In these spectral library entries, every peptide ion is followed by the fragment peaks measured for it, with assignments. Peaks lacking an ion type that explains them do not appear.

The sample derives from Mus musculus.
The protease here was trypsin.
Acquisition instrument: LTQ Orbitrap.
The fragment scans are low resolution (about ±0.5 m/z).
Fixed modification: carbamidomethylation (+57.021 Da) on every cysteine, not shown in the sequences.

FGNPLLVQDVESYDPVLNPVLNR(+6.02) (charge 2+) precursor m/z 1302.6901
408.2 = 35 [y3]; 587.5 = 32 [y5-NH3]; 604.4 = 377 [y5]; 625.4 = 38 [b6-NH3]; 642.4 = 35 [b6];
718.4 = 330 [y6]; 724.4 = 137 [b7-NH3]; 741.3 = 78 [b7]; 831.7 = 240 [y7]; 852.6 = 50 [b8-NH3];
869.6 = 37 [b8]; 973.2 = 33 [y17-H2O^2]; 984.6 = 81 [b9]; 1010.7 = 36 [y9-NH3]; 1027.8 = 999 [y9];
1028.9 = 56 [y9 isotope]; 1066.6 = 112 [b10-NH3]; 1083.5 = 88 [b10]; 1142.7 = 714 [y10]; 1143.8 = 208 [y10 isotope];
1194.8 = 49 [b11-H2O]; 1195.7 = 65 [b11-NH3]; 1212.6 = 129 [b11]; 1392.9 = 320 [y12]; 1393.8 = 53 [y12 isotope];
1444.8 = 95 [b13-H2O]; 1462.7 = 201 [b13]; 1463.7 = 41 [b13 isotope]; 1503.9 = 30 [y13-H2O]; 1521.9 = 308 [y13];
1522.8 = 32 [y13 isotope]; 1559.8 = 58 [b14-H2O]; 1577.7 = 459 [b14]; 1621.2 = 95 [y14]; 1736.1 = 185 [y15];
1773.9 = 126 [b16]; 1847.0 = 160 [y16-NH3]; 1864.1 = 269 [y16]; 1869.0 = 66 [b17-H2O]; 1887.0 = 258 [b17];
1888.0 = 37 [b17 isotope]; 1963.3 = 165 [y17]; 1983.0 = 59 [b18-H2O]
Assignment confidence: 99%